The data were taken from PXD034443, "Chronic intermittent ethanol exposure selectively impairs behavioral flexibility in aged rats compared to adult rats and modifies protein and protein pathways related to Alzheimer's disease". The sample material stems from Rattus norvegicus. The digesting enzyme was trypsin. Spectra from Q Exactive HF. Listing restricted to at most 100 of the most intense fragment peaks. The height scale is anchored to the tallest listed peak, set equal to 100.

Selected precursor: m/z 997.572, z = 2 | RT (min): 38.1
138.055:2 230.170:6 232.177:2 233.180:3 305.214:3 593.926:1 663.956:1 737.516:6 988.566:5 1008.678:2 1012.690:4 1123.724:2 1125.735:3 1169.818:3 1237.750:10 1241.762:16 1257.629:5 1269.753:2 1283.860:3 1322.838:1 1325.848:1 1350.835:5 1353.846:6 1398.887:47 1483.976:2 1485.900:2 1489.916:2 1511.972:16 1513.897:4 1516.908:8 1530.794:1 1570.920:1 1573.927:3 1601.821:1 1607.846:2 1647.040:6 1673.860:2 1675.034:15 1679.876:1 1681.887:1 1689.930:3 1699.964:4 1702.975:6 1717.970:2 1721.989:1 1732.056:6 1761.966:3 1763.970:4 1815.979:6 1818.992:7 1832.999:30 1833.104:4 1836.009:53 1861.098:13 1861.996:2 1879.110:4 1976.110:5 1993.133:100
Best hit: [TMTpro]-K[TMTpro]K[TMTpro]NDIYGED, 99%
PTMs: a TMTpro tag on the N-terminus, a TMTpro tag on K1 and a TMTpro tag on K2 | Elemental formula: C70[13C]21H147N15[15N]6O27 | Calculated monoisotopic mass: 1993.1302 Da | Share of listed intensity explained: 29% | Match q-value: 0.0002 | Source protein: Rab GDP dissociation inhibitor beta (Gdi2, P50399) | Residues: 437-445 | Observed mass: 1993.129 Da | Order taken from the database: none
Peak annotations:
- y(8)+, 1257.629
- b(1)+ +[TMTpro]-K[TMTpro], 737.516
- b(2)+ +K[TMTpro], 1169.818
- b(3)+ +N, 1283.860
- b(4)+ +D, 1398.887
- b(5)+ +I, 1511.972
- b(6)+ +Y, 1675.034
- b(7)+ +G, 1732.056
- b(8)+ +E, 1861.098
- a(5)+, 1483.976
- a(6)+, 1647.040
- a(8)+, 1833.104
- prec-H2O++, 988.566
- whole tag, 305.214